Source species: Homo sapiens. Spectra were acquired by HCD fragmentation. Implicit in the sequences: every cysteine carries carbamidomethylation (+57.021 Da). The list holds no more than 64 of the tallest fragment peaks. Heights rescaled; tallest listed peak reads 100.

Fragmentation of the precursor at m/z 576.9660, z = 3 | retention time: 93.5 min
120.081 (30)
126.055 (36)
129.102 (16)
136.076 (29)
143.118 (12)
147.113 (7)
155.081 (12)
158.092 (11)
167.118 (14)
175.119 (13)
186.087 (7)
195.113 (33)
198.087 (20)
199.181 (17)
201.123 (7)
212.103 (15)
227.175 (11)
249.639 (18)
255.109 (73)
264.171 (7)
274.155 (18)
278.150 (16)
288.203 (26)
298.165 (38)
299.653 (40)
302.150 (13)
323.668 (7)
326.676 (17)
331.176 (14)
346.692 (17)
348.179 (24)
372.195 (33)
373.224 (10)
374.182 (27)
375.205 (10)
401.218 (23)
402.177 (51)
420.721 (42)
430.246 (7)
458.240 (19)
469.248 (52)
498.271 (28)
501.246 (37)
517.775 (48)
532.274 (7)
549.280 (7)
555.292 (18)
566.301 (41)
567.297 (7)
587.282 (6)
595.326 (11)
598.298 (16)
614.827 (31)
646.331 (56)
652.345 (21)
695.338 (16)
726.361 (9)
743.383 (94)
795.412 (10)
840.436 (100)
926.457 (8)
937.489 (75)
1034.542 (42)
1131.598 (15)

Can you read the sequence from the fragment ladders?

The precursor ion at m/z 576.9660 carries charge 3+, so its neutral mass is 1727.876 Da.

In the y series, reading runs from the C-terminus and begins at water plus a proton (19.018):
y1 175.119: +156.101 = R
y ion 549.280: +374.161 = an unresolved gap
y ion 646.331: +97.051 = P
y ion 743.383: +97.052 = P
y ion 840.436: +97.053 = P
y ion 937.489: +97.053 = P
y ion 1034.542: +97.053 = P
y ion 1131.598: +97.056 = P
Subtracting the last y ion from MH+: 597.29 = an unresolved gap

b series from the N-terminal end, starting value H+ (1.007):
b ion 198.087: +197.080 = an unresolved gap
b ion 255.109: +57.022 = G
b ion 402.177: +147.068 = F
b ion 501.246: +99.069 = V
b ion 598.298: +97.052 = P

These steps get as far as <gap 197.080>GFVPPPPPPP<gap 374.161>R, leaving the gaps open.

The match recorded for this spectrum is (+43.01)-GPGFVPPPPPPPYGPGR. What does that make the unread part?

The gap of 197.080 is (+43.01)-GP, calculated 197.080.
The gap of 374.161 is YGPG, calculated 374.159.
Total: 1727.878 Da calculated, 1727.876 Da from the precursor.

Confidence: confident
Matched peaks: 175.12 (y1+ +R); 549.28 (y5+); 646.33 (y6+ +P); 323.67 (y6++); 743.38 (y7+ +P); 372.20 (y7++); 840.44 (y8+ +P); 420.72 (y8++); 937.49 (y9+ +P); 469.25 (y9++); 1034.54 (y10+ +P); 517.78 (y10++); 1131.60 (y11+ +P); 566.30 (y11++); 614.83 (y12++ +P); 198.09 (b2+ +(+43.01)-GP); 255.11 (b3+ +G); 402.18 (b4+ +F); 501.25 (b5+ +V); 598.30 (b6+ +P); 158.09 (y1-NH3+); 726.36 (y7-NH3+); 374.18 (a4+); 155.08 (internal PG); 167.12 (internal PP-CO); 195.11 (internal PP); 212.10 (internal GPG); 302.15 (internal PGF); 401.22 (internal PGFV); 498.27 (internal PGFVP); 595.33 (internal PGFVPP); 120.08 (imm(F)); 136.08 (imm(Y))